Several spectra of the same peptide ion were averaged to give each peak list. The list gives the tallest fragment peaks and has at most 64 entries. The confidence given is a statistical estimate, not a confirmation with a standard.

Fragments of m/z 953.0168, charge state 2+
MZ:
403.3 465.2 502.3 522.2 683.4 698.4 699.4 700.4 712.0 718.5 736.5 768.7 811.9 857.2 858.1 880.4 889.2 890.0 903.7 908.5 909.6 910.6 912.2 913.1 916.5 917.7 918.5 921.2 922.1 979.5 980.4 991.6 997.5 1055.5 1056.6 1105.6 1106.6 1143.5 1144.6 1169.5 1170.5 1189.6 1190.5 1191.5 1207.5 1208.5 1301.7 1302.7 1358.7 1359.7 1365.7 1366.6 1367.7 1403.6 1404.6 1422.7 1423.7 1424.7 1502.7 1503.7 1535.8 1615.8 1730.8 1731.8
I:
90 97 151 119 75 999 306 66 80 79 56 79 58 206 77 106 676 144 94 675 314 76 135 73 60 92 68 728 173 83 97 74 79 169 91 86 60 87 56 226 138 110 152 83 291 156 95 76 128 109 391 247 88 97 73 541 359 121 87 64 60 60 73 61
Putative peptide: AGPGSLGPVNM[Oxidation]PIPVVIDR
Match probability: 0.99
Modified residues: oxidation on M11; Chemical formula: C84H141N23O25S; Intensity explained: 71%; Cleavages seen: 14 of 18; Protein: Proline--tRNA ligase (proS, P16659); Residues: 333-351; Species: Escherichia coli
Peak annotations:
403.3 y3
465.2 b6-H2O
502.3 y4
522.2 b7-H2O
683.4 y12++
698.4 y6
699.4 y6 13C
712.0 y13++
736.5 b9
811.9 y15++
889.2 y17++
908.5 y8
909.6 y8 13C
917.7 y18++
979.5 b11-H2O
980.4 b11-NH3
997.5 b11
1055.5 y9
1056.6 y9 13C
1169.5 y10
1170.5 y10 13C
1189.6 b13-H2O
1190.5 b13-NH3
1191.5 b13-NH3 13C
1207.5 b13
1208.5 b13 13C
1365.7 y12
1366.6 y12 13C
1403.6 b15
1404.6 b15 13C
1422.7 y13
1423.7 y13 13C
1502.7 b16
1503.7 b16 13C
1535.8 y14
1615.8 b17
1730.8 b18
1731.8 b18 13C

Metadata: Taxon: Escherichia coli. Fragmented using CID. Fragment m/z values are accurate only to about 0.5.